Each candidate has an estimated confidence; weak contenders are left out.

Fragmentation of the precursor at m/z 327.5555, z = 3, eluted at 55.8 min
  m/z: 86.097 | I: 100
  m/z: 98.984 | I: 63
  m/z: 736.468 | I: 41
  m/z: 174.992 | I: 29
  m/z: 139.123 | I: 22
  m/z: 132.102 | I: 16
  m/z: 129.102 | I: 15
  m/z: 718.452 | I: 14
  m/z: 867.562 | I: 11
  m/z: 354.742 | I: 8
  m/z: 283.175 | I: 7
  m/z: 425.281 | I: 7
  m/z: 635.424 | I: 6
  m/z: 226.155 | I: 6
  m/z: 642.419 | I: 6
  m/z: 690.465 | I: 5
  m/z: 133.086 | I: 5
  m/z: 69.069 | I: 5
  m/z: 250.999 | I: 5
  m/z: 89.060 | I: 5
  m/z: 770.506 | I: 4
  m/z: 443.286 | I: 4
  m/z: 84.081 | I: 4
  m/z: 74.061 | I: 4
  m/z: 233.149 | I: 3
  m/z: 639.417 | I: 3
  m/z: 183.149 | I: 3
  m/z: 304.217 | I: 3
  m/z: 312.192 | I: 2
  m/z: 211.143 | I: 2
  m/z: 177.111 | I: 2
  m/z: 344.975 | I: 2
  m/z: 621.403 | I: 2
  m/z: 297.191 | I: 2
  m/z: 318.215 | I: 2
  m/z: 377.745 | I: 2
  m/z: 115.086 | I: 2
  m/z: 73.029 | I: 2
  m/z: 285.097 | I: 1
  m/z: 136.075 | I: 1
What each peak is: 74.061 (immonium T), 84.081 (immonium K-NH3), 86.097 (immonium L/I), 132.102 (y1), 183.149 (a2), 211.143 (b2), 233.149 (y2), 297.191 (PKA internal), 312.192 (PLT internal), 318.215 (b6++), 425.281 (b8++), 443.286 (y4), 635.424 (b6), 642.419 (y6), 770.506 (y7), 867.562 (y8)
First choice: IPKAKPLTL - 70%; PKAKPLTLL - 30%
The evidence is split between these peptides.

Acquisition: Origin (species): Homo sapiens. Sample preparation did not include digestion with a protease. Which instrument? orbitrap.